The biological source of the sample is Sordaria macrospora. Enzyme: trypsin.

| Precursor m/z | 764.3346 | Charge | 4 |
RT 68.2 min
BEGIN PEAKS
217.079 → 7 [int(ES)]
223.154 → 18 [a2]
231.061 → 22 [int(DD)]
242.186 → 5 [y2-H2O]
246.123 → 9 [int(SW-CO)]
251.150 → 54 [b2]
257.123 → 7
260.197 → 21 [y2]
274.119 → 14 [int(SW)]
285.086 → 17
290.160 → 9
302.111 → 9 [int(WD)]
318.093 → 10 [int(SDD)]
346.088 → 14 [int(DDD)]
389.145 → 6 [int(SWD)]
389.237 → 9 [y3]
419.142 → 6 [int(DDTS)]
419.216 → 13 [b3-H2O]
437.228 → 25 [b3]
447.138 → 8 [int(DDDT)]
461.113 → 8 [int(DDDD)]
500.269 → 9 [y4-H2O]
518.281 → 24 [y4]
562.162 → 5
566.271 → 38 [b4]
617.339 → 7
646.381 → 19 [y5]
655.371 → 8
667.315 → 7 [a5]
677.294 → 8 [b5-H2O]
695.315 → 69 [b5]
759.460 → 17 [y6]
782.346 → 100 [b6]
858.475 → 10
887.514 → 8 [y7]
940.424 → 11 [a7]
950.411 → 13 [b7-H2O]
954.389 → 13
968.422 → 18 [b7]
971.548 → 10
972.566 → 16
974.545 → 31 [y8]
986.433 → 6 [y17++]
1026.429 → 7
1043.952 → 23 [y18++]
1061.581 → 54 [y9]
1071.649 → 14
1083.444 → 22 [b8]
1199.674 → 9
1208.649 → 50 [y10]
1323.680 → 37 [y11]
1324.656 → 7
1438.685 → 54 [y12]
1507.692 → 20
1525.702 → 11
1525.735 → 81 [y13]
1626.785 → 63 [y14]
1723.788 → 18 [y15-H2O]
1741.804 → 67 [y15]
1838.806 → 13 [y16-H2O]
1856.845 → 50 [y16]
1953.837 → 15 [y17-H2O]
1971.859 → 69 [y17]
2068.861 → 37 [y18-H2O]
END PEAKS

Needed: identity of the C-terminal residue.
That is lysine (K).

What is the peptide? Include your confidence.
HLWEESWDDDDTSDDFSSQLKEELK
Match probability: 99%

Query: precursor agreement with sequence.
Referenced to the computed m/z of 764.3335, the error is +1.4 ppm.